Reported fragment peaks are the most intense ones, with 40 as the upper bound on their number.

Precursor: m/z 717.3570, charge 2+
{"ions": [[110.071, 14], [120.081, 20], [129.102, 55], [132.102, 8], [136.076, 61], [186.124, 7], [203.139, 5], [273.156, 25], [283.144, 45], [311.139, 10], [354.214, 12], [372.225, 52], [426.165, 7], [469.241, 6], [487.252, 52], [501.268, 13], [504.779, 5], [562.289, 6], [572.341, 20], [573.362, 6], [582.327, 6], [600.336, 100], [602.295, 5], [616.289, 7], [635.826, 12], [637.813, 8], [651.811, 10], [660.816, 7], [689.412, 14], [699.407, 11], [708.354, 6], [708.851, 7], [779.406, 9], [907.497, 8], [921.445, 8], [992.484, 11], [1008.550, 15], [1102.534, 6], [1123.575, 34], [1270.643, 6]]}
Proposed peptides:
  YFDTKRYQEAL | 0.99
Modified residues: none
Formula: C66H96N16O20
Intensity explained: 40%
Bond coverage: 8 of 10
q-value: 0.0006
From protein: 26S proteasome non-ATPase regulatory subunit 11 (PSMD11, O00231)
Residues: 137-147
Organism: Homo sapiens
Precursor neutral mass: 1432.699 Da
Stretches of unproven order: R6-Q8
Labelled peaks:
132.102,y1
203.139,y2
779.406,y6
907.497,y7
1008.550,y8
504.779,y8++
1123.575,y9
562.289,y9++
1270.643,y10
635.826,y10++
311.139,b2
426.165,b3
1102.534,b8
616.289,b9++
651.811,b10++
283.144,a2
708.354,p-H2O++
708.851,p-NH3++
120.081,imm F
136.076,imm Y

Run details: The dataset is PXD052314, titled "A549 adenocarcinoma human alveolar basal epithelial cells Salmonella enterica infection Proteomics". Species listed for the study: Escherichia coli and Homo sapiens. A549 cells infected with Salmonella enterica; MAPP proteasome-peptide isolation, proteasome pull-down and whole-cell extract; trypsin digestion for shotgun; label-free LC-MS/MS on Orbitrap Exploris 480. Sample details: strain: A549; material: cells. The peptides went into the measurement without being digested by a protease. Fragmentation by HCD; spectra measured on Orbitrap Exploris 480.